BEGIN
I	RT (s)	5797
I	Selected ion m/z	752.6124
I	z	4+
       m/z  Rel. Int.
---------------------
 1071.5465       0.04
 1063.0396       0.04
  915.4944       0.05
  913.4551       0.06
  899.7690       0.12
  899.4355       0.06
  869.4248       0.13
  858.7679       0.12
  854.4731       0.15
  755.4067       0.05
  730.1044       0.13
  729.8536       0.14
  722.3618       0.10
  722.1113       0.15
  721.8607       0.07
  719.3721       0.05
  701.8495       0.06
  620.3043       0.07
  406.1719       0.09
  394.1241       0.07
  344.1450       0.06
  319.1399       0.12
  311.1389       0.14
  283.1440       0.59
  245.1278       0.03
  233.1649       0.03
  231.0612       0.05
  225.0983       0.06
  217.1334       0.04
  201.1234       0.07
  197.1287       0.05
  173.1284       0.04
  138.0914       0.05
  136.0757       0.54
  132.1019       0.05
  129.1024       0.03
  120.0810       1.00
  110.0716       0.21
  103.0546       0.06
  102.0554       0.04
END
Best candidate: no confident match
Neutral mass: 3006.420 Da

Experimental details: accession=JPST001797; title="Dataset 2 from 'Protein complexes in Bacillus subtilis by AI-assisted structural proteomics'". Sample from Bacillus subtilis subsp. subtilis str. 168. Sample conditions: strain: 168; material: cell debris (insoluble fraction); treatment: in-cell crosslinking with DSSO; fraction: SCX 5, SEC 7. The digest was prepared with trypsin. Instrument = Q Exactive HF.